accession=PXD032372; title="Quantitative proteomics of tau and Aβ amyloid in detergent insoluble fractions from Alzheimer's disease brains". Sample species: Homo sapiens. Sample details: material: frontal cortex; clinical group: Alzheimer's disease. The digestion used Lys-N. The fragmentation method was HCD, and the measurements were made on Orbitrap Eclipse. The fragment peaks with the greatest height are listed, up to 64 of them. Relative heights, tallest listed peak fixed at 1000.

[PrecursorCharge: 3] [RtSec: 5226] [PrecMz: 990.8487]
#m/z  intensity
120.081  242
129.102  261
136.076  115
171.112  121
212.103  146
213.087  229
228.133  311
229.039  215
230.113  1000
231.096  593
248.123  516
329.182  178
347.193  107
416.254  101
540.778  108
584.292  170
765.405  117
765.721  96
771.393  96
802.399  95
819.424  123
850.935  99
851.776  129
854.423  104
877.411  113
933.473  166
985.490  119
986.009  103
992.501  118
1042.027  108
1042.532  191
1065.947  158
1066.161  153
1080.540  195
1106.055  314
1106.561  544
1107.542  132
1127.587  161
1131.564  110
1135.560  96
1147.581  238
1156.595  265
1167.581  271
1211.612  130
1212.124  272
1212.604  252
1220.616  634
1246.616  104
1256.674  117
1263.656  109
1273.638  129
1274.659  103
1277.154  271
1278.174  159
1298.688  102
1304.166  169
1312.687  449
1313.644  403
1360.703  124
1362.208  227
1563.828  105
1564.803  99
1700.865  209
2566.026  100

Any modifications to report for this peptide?
No reportable modification.

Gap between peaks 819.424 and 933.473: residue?
Here the gap is 114.049, a match for asparagine (N) with its residue mass of 114.043.

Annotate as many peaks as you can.
120.081 = immonium F, 171.112 = int AV, 228.133 = int VQ, 230.113 = y2-H2O, 231.096 = y2-NH3, 248.123 = y2, 329.182 = y3-H2O, 347.193 = y3, 416.254 = b4, 540.778 = b9++, 584.292 = b10++, 802.399 = b7-NH3, 819.424 = b7, 850.935 = b15++, 933.473 = b8, 985.490 = b18++, 1042.027 = b19++, 1042.532 = b19++ isotope, 1080.540 = b9, 1106.055 = b20++, 1106.561 = b20++ isotope, 1131.564 = y21-H2O++, 1147.581 = b21-H2O++, 1156.595 = b21++, 1167.581 = b10, 1211.612 = b22-H2O++, 1212.124 = b22-NH3++, 1220.616 = b22++, 1246.616 = b11-H2O, 1277.154 = b23++, 1304.166 = b24-NH3++, 1312.687 = b24++, 1362.208 = b25++, 1563.828 = b14, 1700.865 = b15

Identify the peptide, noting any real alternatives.
KTSVQFQNFSPTVVHPGDLQTQLAVQT
P(correct): 99%

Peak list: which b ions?
b4, b7, b8, b9, b10, b14, b15, b18, b19, b20, b21, b22, b23, b24 and b25.

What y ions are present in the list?
y2 and y3.

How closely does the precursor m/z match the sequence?
Theoretical m/z 990.8488; mass error -0.1 ppm.